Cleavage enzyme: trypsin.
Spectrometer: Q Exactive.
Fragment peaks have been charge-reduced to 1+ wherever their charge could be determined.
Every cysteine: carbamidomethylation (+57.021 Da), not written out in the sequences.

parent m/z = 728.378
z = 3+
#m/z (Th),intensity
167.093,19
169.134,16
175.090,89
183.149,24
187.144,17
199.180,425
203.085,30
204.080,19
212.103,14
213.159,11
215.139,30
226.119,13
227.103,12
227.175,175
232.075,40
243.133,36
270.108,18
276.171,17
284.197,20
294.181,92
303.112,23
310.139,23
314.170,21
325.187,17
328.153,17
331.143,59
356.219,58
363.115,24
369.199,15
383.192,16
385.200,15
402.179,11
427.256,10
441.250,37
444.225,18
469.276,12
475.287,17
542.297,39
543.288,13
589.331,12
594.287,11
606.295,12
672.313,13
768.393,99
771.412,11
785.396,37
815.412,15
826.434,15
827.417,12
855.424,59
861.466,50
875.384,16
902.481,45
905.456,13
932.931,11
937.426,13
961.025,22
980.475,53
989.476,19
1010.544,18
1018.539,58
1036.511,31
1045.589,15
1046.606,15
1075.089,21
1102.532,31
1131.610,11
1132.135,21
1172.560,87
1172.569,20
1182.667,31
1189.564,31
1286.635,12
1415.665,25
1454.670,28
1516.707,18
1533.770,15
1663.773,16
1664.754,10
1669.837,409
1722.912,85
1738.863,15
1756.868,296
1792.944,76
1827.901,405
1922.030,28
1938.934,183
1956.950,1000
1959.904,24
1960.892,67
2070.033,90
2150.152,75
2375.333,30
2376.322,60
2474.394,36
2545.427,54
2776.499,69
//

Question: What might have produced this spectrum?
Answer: IIEASPMRLPGYSPETFFK
ID confidence: 0.99

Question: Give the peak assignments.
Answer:
a2	199.180
internal IE-CO	215.139
internal PE	227.103
b2	227.175
internal IE	243.133
y2-H2O	276.171
y2	294.181
internal PET-H2O	310.139
internal IEA	314.170
internal PET	328.153
b3	356.219
internal PMR	385.200
b4	427.256
y3	441.250
y4	542.297
y6	768.393
y7	855.424
y16-H2O++	905.456
y10	1172.560
y14	1669.837
y15-H2O	1738.863
y15	1756.868
y16	1827.901
y17-H2O	1938.934
y17	1956.950
y18	2070.033

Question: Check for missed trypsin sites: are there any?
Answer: n = 1; after R8.

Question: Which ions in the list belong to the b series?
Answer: b2, b3 and b4.

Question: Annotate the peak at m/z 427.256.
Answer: For m/z 427.256, the assignment is b4: the first 4 residues (IIEA), charge 1+.

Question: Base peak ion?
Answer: The ion at m/z 1956.950 is y17, corresponding to the last 17 residues (EASPMRLPGYSPETFFK), charge 1+.